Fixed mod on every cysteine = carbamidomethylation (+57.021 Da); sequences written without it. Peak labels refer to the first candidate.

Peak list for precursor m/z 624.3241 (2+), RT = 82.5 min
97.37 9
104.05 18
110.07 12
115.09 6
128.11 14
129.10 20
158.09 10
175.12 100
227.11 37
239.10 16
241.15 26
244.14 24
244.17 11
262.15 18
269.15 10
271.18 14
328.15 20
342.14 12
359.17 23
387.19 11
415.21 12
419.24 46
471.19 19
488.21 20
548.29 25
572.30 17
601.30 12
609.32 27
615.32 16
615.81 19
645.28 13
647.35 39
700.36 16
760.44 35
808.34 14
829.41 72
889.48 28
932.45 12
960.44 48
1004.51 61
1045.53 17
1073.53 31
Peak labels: 175.12 (y1) | 419.24 (y3) | 548.29 (y4) | 647.35 (y5) | 760.44 (y6) | 889.48 (y7) | 1004.51 (y8) | 244.14 (b2) | 359.17 (b3) | 488.21 (b4) | 601.30 (b5) | 700.36 (b6) | 829.41 (b7) | 415.21 (b7 2+) | 960.44 (b8) | 1073.53 (b9) | 158.09 (y1-NH3) | 271.18 (y2-NH3) | 572.30 (y9-NH3 2+) | 227.11 (b2-NH3) | 342.14 (b3-NH3) | 471.19 (b4-NH3) | 932.45 (a8) | 615.32 (prec-H2O 2+) | 615.81 (prec-NH3 2+) | 104.05 (M immonium)
Likeliest peptide: SRDEIVEMIR - very strong
Modified residues: none
Matched intensity: 76%
Bond coverage: 8 of 9
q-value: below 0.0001
From protein: Unconventional myosin-XVIIIa (MYO18A, Q92614)
Position in protein: 288-297
Organism: Homo sapiens
Stretches of unproven order: S1-R2

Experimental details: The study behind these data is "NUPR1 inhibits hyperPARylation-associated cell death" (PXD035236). Sample source (organism): Homo sapiens. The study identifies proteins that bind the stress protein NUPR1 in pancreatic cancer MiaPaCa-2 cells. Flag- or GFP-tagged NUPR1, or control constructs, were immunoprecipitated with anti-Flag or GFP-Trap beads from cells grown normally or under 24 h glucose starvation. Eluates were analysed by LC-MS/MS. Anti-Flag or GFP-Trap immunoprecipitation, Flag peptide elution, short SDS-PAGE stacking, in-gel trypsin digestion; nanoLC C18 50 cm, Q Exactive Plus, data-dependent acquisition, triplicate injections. The sample: strain: MiaPaCa-2; material: cell lysate immunoprecipitate; genotype: Flag-NUPR1 overexpression; treatment: glucose starvation; time: 24 h; extract: anti-Flag immunoprecipitation. Proteolysis: trypsin. Note that the data were acquired on Q Exactive Plus with HCD fragmentation.